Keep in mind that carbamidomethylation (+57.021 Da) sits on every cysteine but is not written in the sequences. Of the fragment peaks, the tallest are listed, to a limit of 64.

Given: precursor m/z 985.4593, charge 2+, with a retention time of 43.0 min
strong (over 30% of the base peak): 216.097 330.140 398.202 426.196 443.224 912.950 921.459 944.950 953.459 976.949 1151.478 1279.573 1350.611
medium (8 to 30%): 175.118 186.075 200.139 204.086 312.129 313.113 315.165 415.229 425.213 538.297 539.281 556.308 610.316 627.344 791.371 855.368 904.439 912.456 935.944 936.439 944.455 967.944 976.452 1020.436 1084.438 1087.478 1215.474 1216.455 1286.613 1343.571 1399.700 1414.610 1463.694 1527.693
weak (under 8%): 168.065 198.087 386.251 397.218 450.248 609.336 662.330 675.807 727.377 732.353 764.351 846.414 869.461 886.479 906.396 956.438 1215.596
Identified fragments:
ion	m/z
y1+	175.118
y3+	450.248
y6+	855.368
y8+	1084.438
y9+	1215.474
y10+	1343.571
y11+	1414.610
y12+	1527.693
y12++	764.351
b2+	216.097
b3+	330.140
b4+	443.224
b5+	556.308
b6+	627.344
b8+	886.479
y3-CH4SO+	386.251
y5-CH4SO+	662.330
y6-CH4SO+	791.371
y7-CH4SO+	906.396
y8-CH4SO+	1020.436
y9-CH4SO+	1151.478
y10-CH4SO+	1279.573
y11-CH4SO+	1350.611
y12-CH4SO+	1463.694
y12-CH4SO++	732.353
b2-H2O+	198.087
b3-H2O+	312.129
b3-NH3+	313.113
b4-H2O+	425.213
b4-NH3+	426.196
b5-H2O+	538.297
b5-NH3+	539.281
b6-H2O+	609.336
b6-NH3+	610.316
b8-NH3+	869.461
a4+	415.229
p-CH4SO++	953.459
p-H2O++	976.452
p-NH3++	976.949
internal-SNI	315.165
Leading candidate: QSNILAKMNDEM[Oxidation]EKM[Oxidation]R
Posterior probability: 0.99
Alternatives: nothing close
Modifications: oxidation on M12 and oxidation on M15; Error: -1.4 ppm; Matched intensity: 63%; Cleavages seen: 10 of 15; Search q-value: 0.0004; Observed mass: 1968.904 Da; Order not shown by the fragments: Q1-S2, N9-D10, E11-E13, K14-M15

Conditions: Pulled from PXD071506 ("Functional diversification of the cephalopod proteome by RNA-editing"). Species listed for the study: Homo sapiens and Doryteuthis pealeii. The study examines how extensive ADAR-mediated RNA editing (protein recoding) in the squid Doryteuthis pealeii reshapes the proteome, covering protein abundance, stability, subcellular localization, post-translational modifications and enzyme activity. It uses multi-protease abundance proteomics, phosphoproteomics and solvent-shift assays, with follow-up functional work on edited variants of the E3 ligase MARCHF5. Digestion of the proteins employed trypsin. Instrument used: Orbitrap Exploris 480. Fragmentation used: HCD.